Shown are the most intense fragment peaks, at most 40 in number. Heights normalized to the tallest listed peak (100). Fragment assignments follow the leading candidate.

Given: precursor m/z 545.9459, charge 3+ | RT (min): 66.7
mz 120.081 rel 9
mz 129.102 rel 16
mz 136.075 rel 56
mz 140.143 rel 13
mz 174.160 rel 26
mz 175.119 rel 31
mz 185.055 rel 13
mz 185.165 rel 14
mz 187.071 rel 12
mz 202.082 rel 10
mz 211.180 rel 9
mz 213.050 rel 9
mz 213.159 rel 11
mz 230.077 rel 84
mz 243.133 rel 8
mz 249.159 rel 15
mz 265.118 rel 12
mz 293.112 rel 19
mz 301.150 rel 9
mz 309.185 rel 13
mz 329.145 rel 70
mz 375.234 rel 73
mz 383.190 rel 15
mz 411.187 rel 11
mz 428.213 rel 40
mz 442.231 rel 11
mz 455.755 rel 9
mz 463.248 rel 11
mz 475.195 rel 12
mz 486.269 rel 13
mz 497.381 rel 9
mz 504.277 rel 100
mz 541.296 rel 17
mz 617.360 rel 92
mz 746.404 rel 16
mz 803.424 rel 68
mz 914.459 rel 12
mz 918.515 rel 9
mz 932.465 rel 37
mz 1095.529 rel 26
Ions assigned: {"imm Y": 136.075, "y1+": 175.119, "internal VI-CO": 185.165, "internal EG": 187.071, "a2+": 202.082, "b2-NH3+": 213.050, "internal VI": 213.159, "b2+": 230.077, "internal EL": 243.133, "internal YE-CO": 265.118, "internal YE": 293.112, "a3+": 301.150, "y5++": 309.185, "b3+": 329.145, "y3+": 375.234, "b4-NH3+": 411.187, "b4+": 428.213, "y4-H2O+": 486.269, "y4+": 504.277, "b5+": 541.296, "y5+": 617.360, "y6+": 746.404, "y7+": 803.424, "y8-H2O+": 914.459, "y8+": 932.465, "y9+": 1095.529}
Best candidate: DNVVIYEGELESLR, very strong, 99%
Elemental formula: C71H114N18O26
Explained intensity: 83%
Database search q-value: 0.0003
Observed mass: 1634.816 Da
Order taken from the database: D1-N2, S12-L13

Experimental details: Proteins were digested with trypsin. Spectrometer: Q Exactive HF.